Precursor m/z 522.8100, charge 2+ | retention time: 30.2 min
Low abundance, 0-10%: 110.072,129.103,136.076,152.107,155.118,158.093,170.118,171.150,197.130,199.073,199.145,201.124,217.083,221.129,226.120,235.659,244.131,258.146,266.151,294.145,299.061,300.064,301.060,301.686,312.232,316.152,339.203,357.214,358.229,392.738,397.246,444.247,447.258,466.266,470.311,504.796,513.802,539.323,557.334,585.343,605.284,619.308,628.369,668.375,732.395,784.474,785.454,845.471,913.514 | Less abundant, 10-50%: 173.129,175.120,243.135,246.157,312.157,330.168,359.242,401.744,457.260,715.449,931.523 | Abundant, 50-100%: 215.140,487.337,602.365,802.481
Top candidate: LESIDKIAR - 99%
Elemental formula: C45H81N13O15
Calculated mass: 1043.5975 Da
Intensity explained: 86%
Interpreted peaks: y1-NH3+ 158.093; SI-CO internal 173.129; y1+ 175.120; ES-H2O internal 199.073; SI internal 201.124; a2+ 215.140; ES internal 217.083; y4-NH3++ 235.659; b2+ 243.135; DK internal 244.131; y2+ 246.157; y5++ 301.686; b3-H2O+ 312.157; SID internal 316.152; b3+ 330.168; IDK internal 357.214; y6++ 358.229; y3+ 359.242; y7-H2O++ 392.738; y7++ 401.744; SIDK internal 444.247; y8-H2O++ 457.260; y8++ 466.266; y4-NH3+ 470.311; y4+ 487.337; precursor-H2O++ 513.802; y5-NH3+ 585.343; y5+ 602.365; y6+ 715.449; y7-H2O+ 784.474; y7-NH3+ 785.454; y7+ 802.481; y8-H2O+ 913.514; y8+ 931.523

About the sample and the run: organism=Homo sapiens. The digestion used trypsin. Fragmentation | HCD.